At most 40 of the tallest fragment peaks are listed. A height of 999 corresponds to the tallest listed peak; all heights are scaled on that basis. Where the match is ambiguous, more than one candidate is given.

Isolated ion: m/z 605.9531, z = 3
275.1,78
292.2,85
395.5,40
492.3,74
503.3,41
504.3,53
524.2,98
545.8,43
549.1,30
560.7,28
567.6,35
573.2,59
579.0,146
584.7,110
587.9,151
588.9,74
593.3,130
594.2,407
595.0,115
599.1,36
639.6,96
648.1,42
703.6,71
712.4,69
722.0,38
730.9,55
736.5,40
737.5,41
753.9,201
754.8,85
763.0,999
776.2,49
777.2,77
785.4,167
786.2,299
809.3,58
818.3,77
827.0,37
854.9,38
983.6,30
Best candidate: YQTQQALKTDDETM[Oxidation]K
Estimated probability: 99%
Modifications: oxidation on M14
Molecular formula: C75H122N20O30S
Precursor error: +1.0 ppm
Share of listed intensity explained: 37%
Cleavages seen: 5 of 14
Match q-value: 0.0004
Measured neutral mass: 1814.837 Da
Stretches of unproven order: Y1-Q2, A6-L7, K8-D11, E12-K15
Fragment annotation: b2-NH3 = 275.1 | b2 = 292.2 | y8^2+ = 492.3 | y4 = 524.2 | y10^2+ = 584.7 | y11-H2O^2+ or y5 = 639.6 | y12^2+ = 712.4 | y13^2+ = 763.0 | y8 = 983.6

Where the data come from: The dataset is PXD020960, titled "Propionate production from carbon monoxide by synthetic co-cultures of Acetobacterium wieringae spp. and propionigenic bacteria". The study's record names Acetobacterium wieringae and Anaerotignum neopropionicum DSM 3847. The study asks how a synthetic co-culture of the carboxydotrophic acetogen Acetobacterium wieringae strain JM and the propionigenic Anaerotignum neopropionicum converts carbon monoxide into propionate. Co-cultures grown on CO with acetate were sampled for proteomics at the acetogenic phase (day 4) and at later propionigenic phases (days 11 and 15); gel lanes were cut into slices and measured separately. Experimental condition: strain: Acetobacterium wieringae strain JM + Anaerotignum neopropionicum DSM 3847; material: cell pellet; treatment: carbon monoxide with 20 mM acetate; medium: basal medium with 1 mM formate, 0.1 g/L yeast extract, 20 mM acetate, CO/N2/CO2 (50:30:20) headspace; time: day 4; extract: SDS lysate, in-gel trypsin digest; fraction: gel slice 2. Proteolysis: trypsin. Setup: LTQ Orbitrap, CID. Expect fragment mass errors of up to 0.5 m/z.